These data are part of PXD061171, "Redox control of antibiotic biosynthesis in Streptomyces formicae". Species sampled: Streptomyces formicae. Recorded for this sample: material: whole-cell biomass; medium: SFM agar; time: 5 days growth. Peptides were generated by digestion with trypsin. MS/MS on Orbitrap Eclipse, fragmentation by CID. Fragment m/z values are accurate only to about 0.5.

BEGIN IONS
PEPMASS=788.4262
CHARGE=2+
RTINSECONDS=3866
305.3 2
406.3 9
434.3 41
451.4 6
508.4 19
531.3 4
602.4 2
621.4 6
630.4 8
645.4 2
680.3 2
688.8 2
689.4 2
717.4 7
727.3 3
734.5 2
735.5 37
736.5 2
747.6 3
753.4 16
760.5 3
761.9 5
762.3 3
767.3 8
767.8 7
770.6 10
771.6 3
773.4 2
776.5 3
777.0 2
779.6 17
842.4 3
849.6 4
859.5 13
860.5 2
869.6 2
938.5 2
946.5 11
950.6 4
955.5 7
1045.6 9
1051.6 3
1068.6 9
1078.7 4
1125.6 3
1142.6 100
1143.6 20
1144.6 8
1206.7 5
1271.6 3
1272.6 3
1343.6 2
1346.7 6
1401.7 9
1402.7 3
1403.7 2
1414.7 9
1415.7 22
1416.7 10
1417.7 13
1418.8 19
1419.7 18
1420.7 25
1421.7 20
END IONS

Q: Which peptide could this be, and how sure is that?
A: [+304.2071]-EPVSAAWVQER
Estimated confidence: firm

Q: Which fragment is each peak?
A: 406.3 = a1, 434.3 = b1, 602.4 = a3, 630.4 = b3, 689.4 = a4, 760.5 = a5, 779.6 = prec-H2O++, 842.4 = y7-NH3, 859.5 = y7 or b6, 946.5 = y8, 1045.6 = y9 or b7, 1125.6 = y10-NH3, 1142.6 = y10, 1143.6 = y10 isotope, 1272.6 = b9, 1401.7 = b10, 1402.7 = b10 isotope

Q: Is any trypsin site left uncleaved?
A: Zero.

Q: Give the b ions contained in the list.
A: b1, b3, b9 and b10.

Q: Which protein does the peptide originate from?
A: Transcriptional regulator, MecI family (KY5_0444c, A0A291Q1J5), residues 34 to 44.